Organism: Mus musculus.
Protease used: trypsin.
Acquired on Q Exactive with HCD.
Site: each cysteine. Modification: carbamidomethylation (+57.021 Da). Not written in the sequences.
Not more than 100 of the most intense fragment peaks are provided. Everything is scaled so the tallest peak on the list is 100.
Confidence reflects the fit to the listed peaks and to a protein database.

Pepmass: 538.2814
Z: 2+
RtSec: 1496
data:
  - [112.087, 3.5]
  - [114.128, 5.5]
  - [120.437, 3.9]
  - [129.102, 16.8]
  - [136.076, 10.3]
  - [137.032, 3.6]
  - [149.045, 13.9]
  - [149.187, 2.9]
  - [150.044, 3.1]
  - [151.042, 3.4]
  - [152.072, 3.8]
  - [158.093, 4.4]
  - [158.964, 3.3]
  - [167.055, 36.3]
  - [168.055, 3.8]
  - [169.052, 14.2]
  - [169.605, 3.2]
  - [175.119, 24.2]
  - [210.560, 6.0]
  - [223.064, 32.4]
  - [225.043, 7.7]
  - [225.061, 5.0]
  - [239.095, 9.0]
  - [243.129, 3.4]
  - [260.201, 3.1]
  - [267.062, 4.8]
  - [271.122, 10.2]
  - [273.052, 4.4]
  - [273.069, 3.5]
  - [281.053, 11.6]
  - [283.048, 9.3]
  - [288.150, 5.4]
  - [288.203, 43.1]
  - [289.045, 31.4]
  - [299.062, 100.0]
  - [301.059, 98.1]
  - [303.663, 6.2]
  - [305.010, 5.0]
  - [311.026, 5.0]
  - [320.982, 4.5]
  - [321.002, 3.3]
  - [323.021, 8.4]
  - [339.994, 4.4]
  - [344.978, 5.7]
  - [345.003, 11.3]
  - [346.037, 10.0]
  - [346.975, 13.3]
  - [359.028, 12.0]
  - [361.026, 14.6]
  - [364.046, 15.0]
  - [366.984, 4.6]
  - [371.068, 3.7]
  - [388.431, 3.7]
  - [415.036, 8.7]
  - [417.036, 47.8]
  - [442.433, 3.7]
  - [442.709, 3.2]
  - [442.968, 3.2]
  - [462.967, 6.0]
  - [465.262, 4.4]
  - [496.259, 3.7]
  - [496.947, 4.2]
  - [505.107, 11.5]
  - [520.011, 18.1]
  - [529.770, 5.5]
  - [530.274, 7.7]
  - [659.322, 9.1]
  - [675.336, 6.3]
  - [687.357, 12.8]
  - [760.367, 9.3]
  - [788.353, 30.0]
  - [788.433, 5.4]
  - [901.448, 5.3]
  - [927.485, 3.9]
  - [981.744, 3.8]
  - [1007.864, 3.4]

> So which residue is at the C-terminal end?
Arginine [R].

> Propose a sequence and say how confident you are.
MRIEEEIR
Assignment confidence: high, 99%
Close rivals: none close

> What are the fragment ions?
immonium R-NH3 = 112.087 | y1-NH3 = 158.093 | y1 = 175.119 | b2-NH3 = 271.122 | b2 = 288.150 | y2 = 288.203 | b7-NH3++ = 442.709 | parent-NH3++ = 529.770 | b4 = 530.274 | b5 = 659.322 | y5 = 675.336 | a6 = 760.367 | b6 = 788.353 | b7 = 901.448 | y7-NH3 = 927.485

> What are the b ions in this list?
b2, b4, b5, b6 and b7.

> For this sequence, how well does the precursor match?
Error in ppm: -0.9 (calculated m/z 538.2819).

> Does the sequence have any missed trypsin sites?
1, after R2.